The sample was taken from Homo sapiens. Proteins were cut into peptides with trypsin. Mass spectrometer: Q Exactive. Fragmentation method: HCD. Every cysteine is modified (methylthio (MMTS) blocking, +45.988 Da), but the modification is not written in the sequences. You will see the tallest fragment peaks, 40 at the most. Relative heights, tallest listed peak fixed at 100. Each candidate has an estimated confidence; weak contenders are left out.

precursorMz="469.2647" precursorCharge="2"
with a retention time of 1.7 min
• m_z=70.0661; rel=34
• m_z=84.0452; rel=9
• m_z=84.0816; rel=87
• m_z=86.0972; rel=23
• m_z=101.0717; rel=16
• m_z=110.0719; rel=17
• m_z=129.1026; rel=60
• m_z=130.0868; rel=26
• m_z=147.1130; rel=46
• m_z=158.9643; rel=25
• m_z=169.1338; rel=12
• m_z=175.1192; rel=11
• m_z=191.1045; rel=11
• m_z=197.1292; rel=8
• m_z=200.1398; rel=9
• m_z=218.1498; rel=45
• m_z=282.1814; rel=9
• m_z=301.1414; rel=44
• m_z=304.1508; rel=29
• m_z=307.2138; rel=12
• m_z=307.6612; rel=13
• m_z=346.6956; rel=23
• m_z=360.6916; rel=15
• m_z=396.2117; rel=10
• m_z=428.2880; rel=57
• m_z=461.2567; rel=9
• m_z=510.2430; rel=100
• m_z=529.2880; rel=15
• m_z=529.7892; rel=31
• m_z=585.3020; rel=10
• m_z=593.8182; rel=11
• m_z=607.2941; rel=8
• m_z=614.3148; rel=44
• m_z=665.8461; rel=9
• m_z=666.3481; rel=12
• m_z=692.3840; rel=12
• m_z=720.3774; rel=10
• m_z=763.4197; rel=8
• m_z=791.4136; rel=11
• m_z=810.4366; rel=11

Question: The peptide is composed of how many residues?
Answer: A total of 8 residues.

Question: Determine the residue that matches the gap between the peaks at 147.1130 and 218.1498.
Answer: The spacing comes out at 71.0368. That corresponds to alanine (A), residue mass 71.0371.

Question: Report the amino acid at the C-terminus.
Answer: Lysine, K.

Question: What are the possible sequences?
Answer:
1) TRHDPLAK	very high

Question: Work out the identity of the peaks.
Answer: 70.0661 imm(P) | 84.0816 imm(K-NH3) | 86.0972 imm(L/I) | 110.0719 imm(H) | 129.1026 y1-H2O+ | 130.0868 y1-NH3+ | 147.1130 y1+ | 200.1398 y2-H2O+ | 218.1498 y2+ | 282.1814 internal PLA | 304.1508 b5++ | 360.6916 b6++ | 396.2117 b7++ | 428.2880 y4+ | 510.2430 b4+ | 607.2941 b5+ | 692.3840 a6+ | 720.3774 b6+ | 763.4197 a7+ | 791.4136 b7+

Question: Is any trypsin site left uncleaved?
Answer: Yes; the enzyme missed 1, after R2.

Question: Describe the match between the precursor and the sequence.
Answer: Theory gives m/z 469.2643; the error is then +0.8 ppm.

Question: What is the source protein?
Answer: Small ribosomal subunit protein mS26 (MRPS26, Q9BYN8), residues 29 to 36.

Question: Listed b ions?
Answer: b4, b5, b6 and b7.